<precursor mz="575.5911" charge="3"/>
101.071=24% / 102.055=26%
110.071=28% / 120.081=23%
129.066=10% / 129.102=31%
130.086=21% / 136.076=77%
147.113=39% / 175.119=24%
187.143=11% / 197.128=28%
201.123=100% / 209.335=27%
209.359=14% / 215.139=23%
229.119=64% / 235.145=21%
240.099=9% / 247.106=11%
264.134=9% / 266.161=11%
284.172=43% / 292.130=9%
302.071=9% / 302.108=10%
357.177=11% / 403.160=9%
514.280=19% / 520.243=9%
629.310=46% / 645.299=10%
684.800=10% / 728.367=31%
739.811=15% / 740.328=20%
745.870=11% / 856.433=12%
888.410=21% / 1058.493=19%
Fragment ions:
ion	m/z
immonium Q	101.07
immonium E	102.06
immonium H	110.07
internal-GA	129.07
y1-H2O	129.10
y1-NH3	130.09
immonium Y	136.08
y1	147.11
a2	201.12
b2	229.12
internal-QY-CO	264.13
y2-H2O	266.16
y2	284.17
internal-QY	292.13
b3	357.18
y4	514.28
b4	520.24
y5	629.31
y12++	684.80
y8	856.43
y10	1058.49
Peptide: VEQYM[+15.9949]DSGAVDMVHK (very strong, 99%)
PTMs: oxidation on M5 | Calculated mass: 1723.7546 Da | Explained intensity: 65% | Order taken from the database: V1-E2, D6-S7, G8-V10, M12-V13

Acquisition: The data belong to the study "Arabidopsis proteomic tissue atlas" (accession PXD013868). Source organism: Arabidopsis thaliana. Sample details: strain: Columbia-0; genotype: wild type. The peptides come from proteins digested with trypsin. Fragmentation: HCD; instrument: Q Exactive HF.